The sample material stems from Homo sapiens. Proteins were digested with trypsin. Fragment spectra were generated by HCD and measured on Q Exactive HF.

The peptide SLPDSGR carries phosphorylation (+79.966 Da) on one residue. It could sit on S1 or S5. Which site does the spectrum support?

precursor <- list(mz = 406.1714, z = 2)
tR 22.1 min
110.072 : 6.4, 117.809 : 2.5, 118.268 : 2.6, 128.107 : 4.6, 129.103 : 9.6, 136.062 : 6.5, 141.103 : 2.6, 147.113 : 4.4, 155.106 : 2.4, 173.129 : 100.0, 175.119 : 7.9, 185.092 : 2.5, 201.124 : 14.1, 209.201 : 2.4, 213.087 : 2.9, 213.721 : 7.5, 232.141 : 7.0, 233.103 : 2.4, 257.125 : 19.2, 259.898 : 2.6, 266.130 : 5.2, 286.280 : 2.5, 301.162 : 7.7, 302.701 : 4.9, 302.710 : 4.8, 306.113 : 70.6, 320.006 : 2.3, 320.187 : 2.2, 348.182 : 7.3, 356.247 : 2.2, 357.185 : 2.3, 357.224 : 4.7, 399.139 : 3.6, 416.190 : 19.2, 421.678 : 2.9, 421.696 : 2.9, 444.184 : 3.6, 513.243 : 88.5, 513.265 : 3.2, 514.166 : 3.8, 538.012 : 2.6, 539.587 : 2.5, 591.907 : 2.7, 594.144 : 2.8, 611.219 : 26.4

Site assignment: S5 (SLPDS[+79.9663]GR). A fit to b2+ at 201.124, y5++ at 306.113 and y5+ at 611.219 is obtained with S5 and not with S1.

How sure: near certain, 99%
Assignments: 173.129 -> a2+, 175.119 -> y1+, 185.092 -> internal PD-CO, 201.124 -> b2+, 213.087 -> internal PD, 232.141 -> y2+, 257.125 -> y5-H3PO4++, 301.162 -> y3-H3PO4+, 306.113 -> y5++, 357.185 -> prec-H3PO4++, 399.139 -> y3+, 416.190 -> y4-H3PO4+, 513.243 -> y5-H3PO4+, 514.166 -> y4+, 611.219 -> y5+